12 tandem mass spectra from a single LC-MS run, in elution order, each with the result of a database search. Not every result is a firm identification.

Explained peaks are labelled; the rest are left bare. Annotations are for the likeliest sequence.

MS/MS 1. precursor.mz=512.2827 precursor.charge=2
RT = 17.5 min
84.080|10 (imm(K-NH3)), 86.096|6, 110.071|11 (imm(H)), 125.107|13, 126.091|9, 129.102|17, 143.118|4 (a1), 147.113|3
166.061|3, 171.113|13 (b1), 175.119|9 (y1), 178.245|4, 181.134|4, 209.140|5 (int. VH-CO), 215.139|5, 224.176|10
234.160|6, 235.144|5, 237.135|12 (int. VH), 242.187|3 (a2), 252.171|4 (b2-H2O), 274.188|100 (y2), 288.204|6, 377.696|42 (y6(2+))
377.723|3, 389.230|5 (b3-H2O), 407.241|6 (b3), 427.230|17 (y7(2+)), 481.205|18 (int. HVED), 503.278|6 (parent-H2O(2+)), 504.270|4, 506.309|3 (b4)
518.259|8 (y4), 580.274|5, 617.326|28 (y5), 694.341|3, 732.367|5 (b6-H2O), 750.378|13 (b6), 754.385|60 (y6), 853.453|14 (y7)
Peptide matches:
1. (+42.01)-KVHVEDVR: probable

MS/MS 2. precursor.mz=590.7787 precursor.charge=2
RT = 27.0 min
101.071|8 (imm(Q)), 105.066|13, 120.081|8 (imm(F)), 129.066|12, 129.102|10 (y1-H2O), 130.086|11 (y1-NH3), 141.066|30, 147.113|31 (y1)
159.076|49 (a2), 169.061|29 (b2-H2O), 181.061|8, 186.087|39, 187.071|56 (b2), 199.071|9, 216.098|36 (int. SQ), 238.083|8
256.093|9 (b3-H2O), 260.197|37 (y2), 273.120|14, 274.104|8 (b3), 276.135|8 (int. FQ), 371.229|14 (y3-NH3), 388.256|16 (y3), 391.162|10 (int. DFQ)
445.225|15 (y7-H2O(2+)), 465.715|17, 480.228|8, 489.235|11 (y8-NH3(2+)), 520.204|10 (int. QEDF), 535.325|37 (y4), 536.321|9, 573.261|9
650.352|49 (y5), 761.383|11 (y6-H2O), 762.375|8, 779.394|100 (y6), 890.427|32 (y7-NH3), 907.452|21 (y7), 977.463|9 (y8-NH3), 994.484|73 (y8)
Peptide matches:
1. GQ(+0.98)SQEDFQLK: probable

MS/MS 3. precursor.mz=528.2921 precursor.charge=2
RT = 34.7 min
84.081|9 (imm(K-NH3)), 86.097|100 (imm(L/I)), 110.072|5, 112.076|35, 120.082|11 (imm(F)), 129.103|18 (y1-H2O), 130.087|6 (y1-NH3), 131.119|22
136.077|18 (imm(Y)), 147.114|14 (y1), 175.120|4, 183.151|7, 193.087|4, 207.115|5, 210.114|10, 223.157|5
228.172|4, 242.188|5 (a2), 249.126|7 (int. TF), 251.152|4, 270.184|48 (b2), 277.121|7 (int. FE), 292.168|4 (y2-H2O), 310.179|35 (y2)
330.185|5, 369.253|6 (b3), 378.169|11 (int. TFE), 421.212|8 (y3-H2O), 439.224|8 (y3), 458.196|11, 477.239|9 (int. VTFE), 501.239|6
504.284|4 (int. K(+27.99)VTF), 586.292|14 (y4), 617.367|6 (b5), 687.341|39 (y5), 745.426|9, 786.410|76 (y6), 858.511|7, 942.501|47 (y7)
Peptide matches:
1. IK(+27.99)VTFEYK: probable

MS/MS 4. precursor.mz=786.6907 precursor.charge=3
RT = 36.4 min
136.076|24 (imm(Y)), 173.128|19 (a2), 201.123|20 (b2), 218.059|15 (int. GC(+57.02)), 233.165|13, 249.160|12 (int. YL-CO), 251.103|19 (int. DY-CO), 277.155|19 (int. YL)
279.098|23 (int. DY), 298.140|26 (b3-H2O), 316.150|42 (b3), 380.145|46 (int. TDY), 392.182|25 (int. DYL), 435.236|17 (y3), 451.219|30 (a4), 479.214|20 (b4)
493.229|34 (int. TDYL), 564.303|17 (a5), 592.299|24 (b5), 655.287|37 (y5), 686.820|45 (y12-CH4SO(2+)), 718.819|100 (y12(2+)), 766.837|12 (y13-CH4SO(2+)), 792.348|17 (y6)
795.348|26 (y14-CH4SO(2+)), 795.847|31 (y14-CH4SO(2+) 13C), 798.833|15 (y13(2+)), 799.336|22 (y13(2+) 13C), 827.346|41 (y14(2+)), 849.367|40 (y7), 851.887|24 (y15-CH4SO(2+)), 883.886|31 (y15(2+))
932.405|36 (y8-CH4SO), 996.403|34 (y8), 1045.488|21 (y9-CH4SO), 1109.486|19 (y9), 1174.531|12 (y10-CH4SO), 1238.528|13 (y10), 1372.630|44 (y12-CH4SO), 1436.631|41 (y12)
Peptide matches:
1. VTDYLIGC(+57.02)PTEIM(+15.99)GHGM(+31.99)PYR: probable

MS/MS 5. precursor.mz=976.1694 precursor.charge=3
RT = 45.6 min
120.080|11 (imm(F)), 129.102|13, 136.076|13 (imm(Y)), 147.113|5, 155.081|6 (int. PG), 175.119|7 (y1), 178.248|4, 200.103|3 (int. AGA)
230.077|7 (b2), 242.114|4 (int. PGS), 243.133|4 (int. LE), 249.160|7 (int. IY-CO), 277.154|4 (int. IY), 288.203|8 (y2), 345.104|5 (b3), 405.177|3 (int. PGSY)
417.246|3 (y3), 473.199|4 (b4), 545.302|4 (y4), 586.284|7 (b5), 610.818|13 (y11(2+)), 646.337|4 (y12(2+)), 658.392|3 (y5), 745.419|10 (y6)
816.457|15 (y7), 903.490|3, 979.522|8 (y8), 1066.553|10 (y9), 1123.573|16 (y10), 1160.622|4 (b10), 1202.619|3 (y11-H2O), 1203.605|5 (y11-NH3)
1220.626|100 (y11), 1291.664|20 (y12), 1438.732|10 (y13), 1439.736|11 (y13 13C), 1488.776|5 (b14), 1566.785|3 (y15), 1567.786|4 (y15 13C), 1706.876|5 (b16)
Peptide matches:
1. N(+0.98)NDKIKGIYLEAGAFAPGSYASLQEIR: possible
2. NN(+0.98)DKIKGIYLEAGAFAPGSYASLQEIR: possible
The fragments leave the site open.

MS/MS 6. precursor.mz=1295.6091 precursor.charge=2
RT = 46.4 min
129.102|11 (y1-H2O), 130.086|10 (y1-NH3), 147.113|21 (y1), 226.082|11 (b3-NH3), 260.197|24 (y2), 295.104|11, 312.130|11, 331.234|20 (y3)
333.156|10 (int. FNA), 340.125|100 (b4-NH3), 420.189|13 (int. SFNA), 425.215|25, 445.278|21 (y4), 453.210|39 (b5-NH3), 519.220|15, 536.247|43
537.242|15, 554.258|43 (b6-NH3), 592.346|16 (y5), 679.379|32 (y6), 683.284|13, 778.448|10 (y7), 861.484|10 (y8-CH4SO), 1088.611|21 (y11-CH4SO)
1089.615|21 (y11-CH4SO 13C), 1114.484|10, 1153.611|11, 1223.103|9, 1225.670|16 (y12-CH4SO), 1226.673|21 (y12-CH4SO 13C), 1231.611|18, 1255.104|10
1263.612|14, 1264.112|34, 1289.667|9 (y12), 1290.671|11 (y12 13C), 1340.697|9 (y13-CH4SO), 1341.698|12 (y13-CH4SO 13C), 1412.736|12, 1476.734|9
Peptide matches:
1. ANGNLTMGENLADHGGLM(+15.99)VSFNALK: likely
2. ANGNLTM(+15.99)GENLADHGGLMVSFNALK: unlikely
The fragments leave the site open.

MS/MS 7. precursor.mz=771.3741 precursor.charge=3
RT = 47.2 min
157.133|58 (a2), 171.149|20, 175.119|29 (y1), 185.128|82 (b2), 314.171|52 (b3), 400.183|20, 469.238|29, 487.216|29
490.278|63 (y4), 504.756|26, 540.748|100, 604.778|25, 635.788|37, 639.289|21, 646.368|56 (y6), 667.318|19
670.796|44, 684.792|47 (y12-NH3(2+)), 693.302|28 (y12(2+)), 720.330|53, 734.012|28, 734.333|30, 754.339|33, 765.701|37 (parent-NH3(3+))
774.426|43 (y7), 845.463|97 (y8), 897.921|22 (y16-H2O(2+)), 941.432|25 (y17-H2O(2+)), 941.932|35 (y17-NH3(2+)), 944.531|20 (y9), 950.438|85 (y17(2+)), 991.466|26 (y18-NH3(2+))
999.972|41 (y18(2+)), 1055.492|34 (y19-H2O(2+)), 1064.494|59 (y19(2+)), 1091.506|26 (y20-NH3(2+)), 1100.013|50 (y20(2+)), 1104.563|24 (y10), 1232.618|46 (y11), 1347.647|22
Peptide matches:
1. LAEVSNSIIDQC(+57.02)VAQGVPFAR plus a potassium ion in place of a proton (+37.956 Da), site not determined: probable

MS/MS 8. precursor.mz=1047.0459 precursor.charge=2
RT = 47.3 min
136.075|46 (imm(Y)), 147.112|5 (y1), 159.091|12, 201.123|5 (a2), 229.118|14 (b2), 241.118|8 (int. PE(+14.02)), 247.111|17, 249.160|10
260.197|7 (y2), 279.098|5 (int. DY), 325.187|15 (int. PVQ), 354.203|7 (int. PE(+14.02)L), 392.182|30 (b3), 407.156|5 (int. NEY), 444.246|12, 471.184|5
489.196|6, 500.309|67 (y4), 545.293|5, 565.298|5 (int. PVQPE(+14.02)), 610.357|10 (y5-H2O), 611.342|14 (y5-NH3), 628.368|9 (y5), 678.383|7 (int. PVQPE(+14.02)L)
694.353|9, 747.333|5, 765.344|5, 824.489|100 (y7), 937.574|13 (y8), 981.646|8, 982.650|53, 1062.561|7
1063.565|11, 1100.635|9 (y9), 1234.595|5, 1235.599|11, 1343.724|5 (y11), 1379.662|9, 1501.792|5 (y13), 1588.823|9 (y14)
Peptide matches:
1. LDYISGTNEYIPVQPE(+14.02)LK: probable

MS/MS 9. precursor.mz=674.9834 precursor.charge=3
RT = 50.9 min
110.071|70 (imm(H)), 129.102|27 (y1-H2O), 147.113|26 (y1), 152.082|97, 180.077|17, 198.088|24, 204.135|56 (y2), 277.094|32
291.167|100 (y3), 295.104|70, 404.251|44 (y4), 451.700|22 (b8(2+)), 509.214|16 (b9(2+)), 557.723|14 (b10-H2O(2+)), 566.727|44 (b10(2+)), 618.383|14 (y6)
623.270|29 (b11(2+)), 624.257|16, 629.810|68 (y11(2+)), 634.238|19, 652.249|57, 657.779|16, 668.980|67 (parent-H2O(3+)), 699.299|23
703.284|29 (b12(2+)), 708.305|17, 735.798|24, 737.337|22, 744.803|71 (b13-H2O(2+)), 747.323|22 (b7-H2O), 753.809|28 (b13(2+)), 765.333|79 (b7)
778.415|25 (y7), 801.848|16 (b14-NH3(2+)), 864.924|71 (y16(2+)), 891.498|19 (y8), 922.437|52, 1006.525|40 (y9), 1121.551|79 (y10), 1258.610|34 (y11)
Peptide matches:
1. (+43.01)-HNGGGWLHDDLC(+57.02)TLLSGK: likely

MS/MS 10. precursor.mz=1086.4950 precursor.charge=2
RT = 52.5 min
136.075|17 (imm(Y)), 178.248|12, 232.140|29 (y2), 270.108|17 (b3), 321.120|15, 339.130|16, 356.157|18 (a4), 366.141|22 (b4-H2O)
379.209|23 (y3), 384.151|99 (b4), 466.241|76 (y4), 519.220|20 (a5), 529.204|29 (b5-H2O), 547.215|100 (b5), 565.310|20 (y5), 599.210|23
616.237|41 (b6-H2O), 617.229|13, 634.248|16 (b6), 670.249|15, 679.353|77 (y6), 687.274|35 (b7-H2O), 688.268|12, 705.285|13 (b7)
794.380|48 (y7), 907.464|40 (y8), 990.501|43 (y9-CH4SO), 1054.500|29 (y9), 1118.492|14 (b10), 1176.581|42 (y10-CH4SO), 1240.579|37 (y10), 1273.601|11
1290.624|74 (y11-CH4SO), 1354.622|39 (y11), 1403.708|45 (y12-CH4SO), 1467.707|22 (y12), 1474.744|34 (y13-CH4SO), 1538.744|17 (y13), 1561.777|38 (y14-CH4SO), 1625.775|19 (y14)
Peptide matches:
1. (+26.02)-EGGNYSALNWM(+15.99)IDNVSFGR: probable

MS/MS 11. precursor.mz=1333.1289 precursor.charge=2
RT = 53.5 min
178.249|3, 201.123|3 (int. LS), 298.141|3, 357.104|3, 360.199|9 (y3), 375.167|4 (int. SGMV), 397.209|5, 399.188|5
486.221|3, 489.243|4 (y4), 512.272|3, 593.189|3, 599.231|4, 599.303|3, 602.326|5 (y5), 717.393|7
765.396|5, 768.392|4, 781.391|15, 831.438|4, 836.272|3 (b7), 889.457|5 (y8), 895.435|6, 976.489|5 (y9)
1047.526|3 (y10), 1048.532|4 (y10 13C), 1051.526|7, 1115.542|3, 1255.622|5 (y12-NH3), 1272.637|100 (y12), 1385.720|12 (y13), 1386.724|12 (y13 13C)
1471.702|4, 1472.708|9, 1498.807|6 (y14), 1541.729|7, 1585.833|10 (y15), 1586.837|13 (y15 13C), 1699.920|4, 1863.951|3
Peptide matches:
1. NESEM(+15.99)NDMLSLIPQASGMVLEGQR: probable

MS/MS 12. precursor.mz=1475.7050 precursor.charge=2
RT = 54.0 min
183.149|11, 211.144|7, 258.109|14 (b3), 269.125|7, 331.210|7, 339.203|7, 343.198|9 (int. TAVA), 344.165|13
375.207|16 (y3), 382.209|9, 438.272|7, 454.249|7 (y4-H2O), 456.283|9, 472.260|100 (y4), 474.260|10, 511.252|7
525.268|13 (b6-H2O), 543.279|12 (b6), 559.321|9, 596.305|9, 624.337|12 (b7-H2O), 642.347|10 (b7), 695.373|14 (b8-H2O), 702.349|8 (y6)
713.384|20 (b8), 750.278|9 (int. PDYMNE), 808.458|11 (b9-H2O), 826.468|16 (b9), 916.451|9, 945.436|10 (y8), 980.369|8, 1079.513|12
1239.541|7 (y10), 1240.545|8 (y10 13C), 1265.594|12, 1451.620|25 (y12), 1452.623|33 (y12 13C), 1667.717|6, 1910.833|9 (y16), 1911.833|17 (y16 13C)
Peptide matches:
1. GEALTAVALVNPFSQPDYMNETEPPMK picked at isotope +1: probable

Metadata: Material from Prevotella intermedia ATCC 25611 = DSM 20706 was analysed. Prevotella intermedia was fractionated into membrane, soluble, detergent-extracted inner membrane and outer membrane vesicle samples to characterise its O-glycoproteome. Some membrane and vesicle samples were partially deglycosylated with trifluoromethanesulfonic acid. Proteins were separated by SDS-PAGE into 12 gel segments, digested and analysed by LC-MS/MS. Sample details: strain: ATCC 25611. Proteins were subjected to digestion with trypsin. Source instrument: Orbitrap Fusion Lumos.